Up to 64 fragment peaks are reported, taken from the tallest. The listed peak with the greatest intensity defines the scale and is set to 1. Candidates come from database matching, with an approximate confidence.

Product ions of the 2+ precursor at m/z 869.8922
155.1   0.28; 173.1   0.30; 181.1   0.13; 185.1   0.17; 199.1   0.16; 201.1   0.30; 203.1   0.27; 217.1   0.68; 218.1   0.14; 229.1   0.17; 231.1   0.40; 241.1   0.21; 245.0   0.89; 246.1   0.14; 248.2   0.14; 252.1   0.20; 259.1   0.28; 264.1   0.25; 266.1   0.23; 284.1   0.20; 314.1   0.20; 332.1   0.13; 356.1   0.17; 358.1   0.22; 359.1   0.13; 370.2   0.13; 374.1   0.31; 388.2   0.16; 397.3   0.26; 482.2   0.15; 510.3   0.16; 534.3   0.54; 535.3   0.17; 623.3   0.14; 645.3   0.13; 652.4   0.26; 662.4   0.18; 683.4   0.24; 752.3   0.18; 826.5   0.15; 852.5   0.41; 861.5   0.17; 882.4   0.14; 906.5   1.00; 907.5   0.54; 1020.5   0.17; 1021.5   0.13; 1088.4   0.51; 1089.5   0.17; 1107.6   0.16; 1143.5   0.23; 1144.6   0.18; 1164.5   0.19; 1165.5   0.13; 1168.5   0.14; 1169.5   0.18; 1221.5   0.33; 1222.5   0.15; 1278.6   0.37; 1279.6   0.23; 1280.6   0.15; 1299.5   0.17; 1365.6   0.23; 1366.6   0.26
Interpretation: DEESGGGSNPFQHLEK[+8.0142]
Match confidence: 0.99
Mods: a heavy SILAC label on K16 | Elemental formula: C66[13C]6H107N19[15N]2O29 | Explained intensity: 50% | Bond coverage: 13 of 15 | Protein: Coatomer subunit gamma-1 (COPG1, Q9Y678) | Location: 9-24 | Organism: Homo sapiens | Observed mass: 1737.770 Da
Peak identities: y7 at 906.5 | b2 at 245.0 | a2 at 217.1 | y7 M+1 at 907.5 | y4 at 534.3 | y12 at 1278.6 | y11 at 1221.5 | b3 at 374.1 | y1 at 155.1 | y3 at 397.3 | y13 2+ at 683.4 | y12 M+1 at 1279.6 | y2-H2O at 266.1 | y13 at 1365.6 | y2 at 284.1 | y10 at 1164.5 | y5 at 662.4 | b3-H2O at 356.1 | y4 M+1 at 535.3 | y8 at 1020.5 | y9 at 1107.6 | y11 M+1 at 1222.5 | y5-NH3 at 645.3 | y10 M+1 at 1165.5 | y8 M+1 at 1021.5

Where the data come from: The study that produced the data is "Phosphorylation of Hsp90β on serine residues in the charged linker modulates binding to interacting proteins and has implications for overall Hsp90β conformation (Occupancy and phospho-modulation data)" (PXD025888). Organism(s): Homo sapiens. The measurements were made on Orbitrap Fusion. Fragment tolerance: 0.5 m/z.